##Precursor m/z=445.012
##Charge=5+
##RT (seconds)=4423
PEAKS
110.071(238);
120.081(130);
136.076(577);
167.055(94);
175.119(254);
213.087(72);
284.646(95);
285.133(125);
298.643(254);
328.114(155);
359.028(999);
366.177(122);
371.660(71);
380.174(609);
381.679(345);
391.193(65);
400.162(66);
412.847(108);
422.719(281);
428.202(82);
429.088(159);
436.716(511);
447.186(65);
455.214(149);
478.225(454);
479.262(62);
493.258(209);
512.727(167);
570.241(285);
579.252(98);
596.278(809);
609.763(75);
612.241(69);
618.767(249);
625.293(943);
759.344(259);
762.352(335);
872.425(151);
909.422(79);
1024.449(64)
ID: KNDTHYLLPDDFHFSTDR, almost certain, 99%
Molecular formula: C99H141N27O32
Calculated mass: 2220.0236 Da
Explained intensity: 81%
Cleavages seen: 12 of 17
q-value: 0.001
Protein's organism: Saccharomyces cerevisiae
Observed mass: 2220.024 Da
Ions assigned: 625.293 y5, 596.278 b5, 380.174 b6(2+), 136.076 immonium Y, 436.716 b7(2+), 478.225 y4, 381.679 y6(2+), 762.352 y6, 570.241 y9(2+), 759.344 b6, 175.119 y1, 298.643 b5(2+), 618.767 y10(2+), 110.071 immonium H, 493.258 b8(2+), 512.727 y8(2+), 328.114 PDD internal, 872.425 b7, 455.214 y7(2+), 120.081 immonium F, 285.133 FH internal, 412.847 y10(3+), 579.252 b5-NH3, 428.202 b7-NH3(2+), 909.422 y7, 609.763 y10-H2O(2+), 213.087 PD internal, 371.660 b6-NH3(2+), 612.241 PDDFH internal, 400.162 DFH internal, 391.193 y3, 1024.449 y8

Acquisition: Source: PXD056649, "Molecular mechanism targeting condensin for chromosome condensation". The sample derives from Saccharomyces cerevisiae. The sample: material: recombinant Sgo1 (350-590) with Ycg1 (6-932, delta 499-555)-Brn1 (384-529); treatment: BS3 crosslinking; extract: gel band, trypsin digest. Digestion was done with trypsin. The instrument used was Orbitrap Fusion Lumos.